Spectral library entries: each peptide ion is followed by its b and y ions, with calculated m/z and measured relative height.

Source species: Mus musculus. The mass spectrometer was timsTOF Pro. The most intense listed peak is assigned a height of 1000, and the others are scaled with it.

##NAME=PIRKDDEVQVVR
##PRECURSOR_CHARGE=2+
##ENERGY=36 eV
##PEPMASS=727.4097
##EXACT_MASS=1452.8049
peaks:
	picco 501.314 int. 731 y4
	picco 600.383 int. 769 y5
	picco 610.367 int. 833 b5
	picco 725.394 int. 603 b6
	picco 729.425 int. 1000 y6
	picco 844.452 int. 372 y7
	picco 854.437 int. 539 b7
	picco 959.479 int. 551 y8
	picco 1087.574 int. 115 y9

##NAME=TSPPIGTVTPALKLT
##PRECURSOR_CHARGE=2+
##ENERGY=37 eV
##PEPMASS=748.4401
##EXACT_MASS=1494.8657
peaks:
	picco 361.245 int. 696 y3
	picco 496.277 int. 667 b5
	picco 553.298 int. 623 b6
	picco 642.419 int. 478 y6
	picco 654.346 int. 333 b7
	picco 743.466 int. 1000 y7
	picco 753.414 int. 841 b8
	picco 842.535 int. 623 y8
	picco 854.462 int. 638 b9
	picco 943.582 int. 275 y9
	picco 1000.604 int. 725 y10

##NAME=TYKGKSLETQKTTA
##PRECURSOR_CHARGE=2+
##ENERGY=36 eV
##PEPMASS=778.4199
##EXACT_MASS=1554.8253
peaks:
	picco 393.213 int. 78 b3
	picco 420.245 int. 383 y4
	picco 450.235 int. 469 b4
	picco 548.304 int. 391 y5
	picco 578.330 int. 70 b5
	picco 649.352 int. 430 y6
	picco 665.362 int. 352 b6
	picco 778.394 int. 273 y7
	picco 778.446 int. 1000 b7
	picco 907.488 int. 672 b8
	picco 978.510 int. 500 y9
	picco 1008.536 int. 203 b9

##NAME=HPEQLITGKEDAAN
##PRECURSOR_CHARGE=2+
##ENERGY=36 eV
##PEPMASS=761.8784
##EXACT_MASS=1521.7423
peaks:
	picco 390.162 int. 849 y4
	picco 492.220 int. 699 b4
	picco 605.304 int. 835 b5
	picco 704.321 int. 1000 y7
	picco 718.388 int. 603 b6
	picco 805.369 int. 356 y8
	picco 819.436 int. 562 b7
	picco 876.457 int. 699 b8
	picco 1004.552 int. 589 b9

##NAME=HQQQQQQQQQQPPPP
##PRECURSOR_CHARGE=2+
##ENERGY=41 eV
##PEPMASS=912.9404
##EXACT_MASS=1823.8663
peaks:
	picco 310.176 int. 262 y3
	picco 394.183 int. 157 b3
	picco 407.229 int. 1000 y4
	picco 522.242 int. 123 b4
	picco 535.287 int. 144 y5
	picco 650.300 int. 159 b5
	picco 663.346 int. 183 y6
	picco 778.359 int. 49 b6
	picco 791.405 int. 108 y7
	picco 906.418 int. 19 b7
	picco 919.463 int. 125 y8
	picco 1034.476 int. 21 b8
	picco 1047.522 int. 148 y9

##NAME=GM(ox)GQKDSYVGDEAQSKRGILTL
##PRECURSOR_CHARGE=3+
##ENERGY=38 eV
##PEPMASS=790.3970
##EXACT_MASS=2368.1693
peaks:
	picco 543.835 int. 227 y10^2+
	picco 577.743 int. 700 b11^2+
	picco 608.356 int. 1000 y11^2+
	picco 633.266 int. 327 b6
	picco 642.264 int. 518 b12^2+
	picco 868.963 int. 446 y16^2+
	picco 883.361 int. 618 b8
	picco 887.567 int. 364 y8
	picco 926.476 int. 573 y17^2+
	picco 927.426 int. 618 b17^2+
	picco 982.430 int. 754 b9
	picco 1012.479 int. 236 b19^2+
	picco 1039.451 int. 436 b10
	picco 1083.063 int. 518 y20^2+
	picco 1086.663 int. 336 y10

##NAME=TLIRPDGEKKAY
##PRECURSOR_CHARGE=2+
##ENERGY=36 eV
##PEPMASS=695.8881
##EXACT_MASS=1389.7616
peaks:
	picco 328.223 int. 250 b3
	picco 381.213 int. 717 y3
	picco 484.324 int. 543 b4
	picco 509.308 int. 489 y4
	picco 638.351 int. 511 y5
	picco 695.372 int. 1000 y6
	picco 696.404 int. 826 b6
	picco 753.425 int. 272 b7
	picco 882.468 int. 522 b8
	picco 907.452 int. 435 y8
	picco 1010.563 int. 250 b9